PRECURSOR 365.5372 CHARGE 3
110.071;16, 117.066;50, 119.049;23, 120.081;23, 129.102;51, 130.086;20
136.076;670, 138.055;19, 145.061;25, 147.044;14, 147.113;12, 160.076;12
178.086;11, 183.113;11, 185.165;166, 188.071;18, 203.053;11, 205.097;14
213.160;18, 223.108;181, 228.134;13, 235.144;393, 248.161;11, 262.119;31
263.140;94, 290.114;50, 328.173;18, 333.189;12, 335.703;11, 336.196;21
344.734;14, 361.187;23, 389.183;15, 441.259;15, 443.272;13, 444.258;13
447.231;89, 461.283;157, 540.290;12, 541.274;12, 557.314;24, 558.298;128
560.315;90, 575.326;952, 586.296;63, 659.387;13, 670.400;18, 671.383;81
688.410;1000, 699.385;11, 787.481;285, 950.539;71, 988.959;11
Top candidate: GSYVINGRTK (99%)
Modifications: none
Elemental formula: C47H79N15O15
Precursor error: +1.6 ppm
Intensity explained: 86%
Source protein: Prolyl hydroxylase EGLN2 (EGLN2, Q96KS0)
Protein positions: 272-281
Observed mass: 1093.590 Da
Residues the ladder does not order: G1-S2, G7-R8
Fragment assignments: 117.066: a2; 129.102: y1-H2O; 130.086: y1-NH3; 136.076: immonium Y; 145.061: b2; 147.113: y1; 185.165: internal VI-CO; 213.160: internal VI; 228.134: internal IN; 235.144: internal YV-CO; 248.161: y2; 263.140: internal YV; 290.114: b3-H2O; 328.173: internal NGR; 335.703: y6-H2O++; 336.196: y6-NH3++; 389.183: b4-H2O; 441.259: internal INGR; 443.272: y4-H2O; 444.258: y4-NH3; 461.283: y4; 557.314: y5-H2O; 558.298: y5-NH3; 575.326: y5; 670.400: y6-H2O; 671.383: y6-NH3; 688.410: y6; 787.481: y7; 950.539: y8

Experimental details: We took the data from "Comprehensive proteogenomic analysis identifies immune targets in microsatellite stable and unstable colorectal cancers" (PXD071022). The sample derives from Homo sapiens. Experimental condition: material: primary tumor tissue (colon); clinical group: colorectal adenocarcinoma; extract: HLA class I peptides (W6/32 immunoprecipitation). Digestion: none; peptides measured without protease treatment. Run on Orbitrap Ascend.